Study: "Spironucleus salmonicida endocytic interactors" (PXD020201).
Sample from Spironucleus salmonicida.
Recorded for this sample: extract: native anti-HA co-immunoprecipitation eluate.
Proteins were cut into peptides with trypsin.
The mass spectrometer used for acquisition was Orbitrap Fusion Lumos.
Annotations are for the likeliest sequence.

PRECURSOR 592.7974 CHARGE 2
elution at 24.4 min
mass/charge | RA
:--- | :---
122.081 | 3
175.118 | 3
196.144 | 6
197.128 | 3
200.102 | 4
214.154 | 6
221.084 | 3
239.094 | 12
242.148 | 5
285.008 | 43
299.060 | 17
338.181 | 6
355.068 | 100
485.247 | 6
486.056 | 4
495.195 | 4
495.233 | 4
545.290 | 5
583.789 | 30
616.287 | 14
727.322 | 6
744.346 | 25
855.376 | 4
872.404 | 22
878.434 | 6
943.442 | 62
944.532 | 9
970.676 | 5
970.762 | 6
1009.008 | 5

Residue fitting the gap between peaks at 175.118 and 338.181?
The distance between the peaks is 163.063, which fits the residue mass of tyrosine (Y), 163.063.

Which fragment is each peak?
175.118: y1+
200.102: int AQ
214.154: a2+
242.148: b2+
338.181: y2+
485.247: y3+
583.789: prec-H2O++
616.287: y4+
727.322: y5-NH3+
744.346: y5+
855.376: y6-NH3+
872.404: y6+
943.442: y7+

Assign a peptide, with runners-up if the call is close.
QLAQQMFYR
Confidence: 0.99

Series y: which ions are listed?
y1, y2, y3, y4, y5, y6 and y7.

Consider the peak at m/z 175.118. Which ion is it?
m/z 175.118 is labelled y1+, which refers to the last residue (R), charge 1+.